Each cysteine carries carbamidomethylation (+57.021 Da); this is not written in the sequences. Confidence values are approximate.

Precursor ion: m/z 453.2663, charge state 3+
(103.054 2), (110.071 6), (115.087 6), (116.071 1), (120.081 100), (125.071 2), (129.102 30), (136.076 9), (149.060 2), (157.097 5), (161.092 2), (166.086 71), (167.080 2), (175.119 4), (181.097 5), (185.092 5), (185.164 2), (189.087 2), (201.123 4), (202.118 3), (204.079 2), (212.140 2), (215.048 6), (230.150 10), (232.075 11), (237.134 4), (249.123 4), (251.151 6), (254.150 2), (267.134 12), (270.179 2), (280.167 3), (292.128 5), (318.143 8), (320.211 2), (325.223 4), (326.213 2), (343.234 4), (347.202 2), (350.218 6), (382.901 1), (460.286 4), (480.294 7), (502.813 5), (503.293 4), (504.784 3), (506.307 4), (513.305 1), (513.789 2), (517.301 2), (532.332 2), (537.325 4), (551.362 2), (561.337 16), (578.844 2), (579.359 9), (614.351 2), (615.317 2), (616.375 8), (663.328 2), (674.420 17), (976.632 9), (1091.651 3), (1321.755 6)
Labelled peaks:
110.071,immonium H
120.081,immonium F
157.097,PS-28 internal
161.092,ST-28 internal
166.086,y1
185.092,PS internal
189.087,ST internal
201.123,SI internal
212.140,b2-18
230.150,b2
237.134,HV internal
249.123,y2-18
251.151,LH internal
267.134,y2
325.223,b3-18
343.234,b3
350.218,LHV internal
480.294,b4
502.813,b9(2+)
537.325,b10-18(2+)
579.359,b5
1091.651,b10
Peptide candidates:
1) TKLHVKPSISTF - almost certain, 99%
Explained intensity: 58%; Bonds covered: 7 of 11; Protein: Vitellogenin (NEMVEDRAFT_v1g205229, A7S177); Residues: 954-965; Measured neutral mass: 1356.777 Da; Peptide ends: one end was not made by the enzyme; Residues the ladder does not order: T1-K2, K6-I9

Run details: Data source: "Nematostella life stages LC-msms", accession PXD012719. Species of origin: Nematostella vectensis. The protein sample was treated with trypsin for digestion. For these measurements the instrument was Q Exactive. Fragment peaks have been charge-reduced to 1+ wherever their charge could be determined.